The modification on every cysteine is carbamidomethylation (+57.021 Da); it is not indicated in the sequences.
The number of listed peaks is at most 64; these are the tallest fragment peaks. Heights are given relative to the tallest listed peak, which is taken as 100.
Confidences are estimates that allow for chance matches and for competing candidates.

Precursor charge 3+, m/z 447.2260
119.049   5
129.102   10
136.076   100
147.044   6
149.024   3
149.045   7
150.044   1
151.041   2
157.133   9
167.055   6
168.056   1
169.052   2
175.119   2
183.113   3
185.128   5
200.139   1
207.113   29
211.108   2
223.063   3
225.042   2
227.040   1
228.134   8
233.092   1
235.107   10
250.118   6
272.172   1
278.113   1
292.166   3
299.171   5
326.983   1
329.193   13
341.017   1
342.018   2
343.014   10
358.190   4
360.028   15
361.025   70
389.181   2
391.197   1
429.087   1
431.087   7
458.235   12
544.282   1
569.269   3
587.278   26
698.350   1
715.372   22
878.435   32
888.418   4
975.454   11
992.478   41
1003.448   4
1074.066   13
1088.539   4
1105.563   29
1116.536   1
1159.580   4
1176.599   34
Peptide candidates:
1. YALNYKEEGPR	0.99
Modified residues: none; Formula: C60H90N16O19; Monoisotopic mass: 1338.6568 Da; Share of listed intensity explained: 69%; Cleavages seen: 10 of 10; Protein: S1/P1 Nuclease (SAMN05444388_110104, A0A1M5SRC4); Order taken from the database: none
Peak labels:
119.049   5 unassigned
129.102   10 unassigned
136.076   100 Imm-Y
147.044   6 unassigned
149.024   3 unassigned
149.045   7 unassigned
150.044   1 unassigned
151.041   2 unassigned
157.133   9 int. AL-CO
167.055   6 unassigned
168.056   1 unassigned
169.052   2 unassigned
175.119   2 y1+
183.113   3 unassigned
185.128   5 int. AL
200.139   1 int. LN-CO
207.113   29 a2+
211.108   2 unassigned
223.063   3 unassigned
225.042   2 unassigned
227.040   1 unassigned
228.134   8 int. LN
233.092   1 unassigned
235.107   10 b2+
250.118   6 int. NY-CO
272.172   1 y2+
278.113   1 int. NY
292.166   3 int. YK
299.171   5 int. ALN
326.983   1 unassigned
329.193   13 y3+
341.017   1 unassigned
342.018   2 unassigned
343.014   10 unassigned
358.190   4 y6++
360.028   15 unassigned
361.025   70 unassigned
389.181   2 unassigned
391.197   1 int. LNY
429.087   1 unassigned
431.087   7 unassigned
458.235   12 y4+
544.282   1 y9-H2O++
569.269   3 y5-H2O+
587.278   26 y5+
698.350   1 y6-NH3+
715.372   22 y6+
878.435   32 y7+
888.418   4 unassigned
975.454   11 y8-NH3+
992.478   41 y8+
1003.448   4 unassigned
1074.066   13 unassigned
1088.539   4 y9-NH3+
1105.563   29 y9+
1116.536   1 unassigned
1159.580   4 y10-NH3+
1176.599   34 y10+

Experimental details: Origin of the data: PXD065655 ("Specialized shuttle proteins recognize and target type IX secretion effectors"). Species of origin: Flavobacterium johnsoniae. Conditions of this sample: strain: CJ1827 (streptomycin-resistant derivative of ATCC 17061); material: cell lysate; medium: Casitone Yeast Extract (CYE); extract: anti-GFP co-immunoprecipitation after DSSO cross-linking. The sample was digested using trypsin. What were the spectra measured on? Q Exactive Plus. Fragment peaks have been charge-reduced to 1+ wherever their charge could be determined.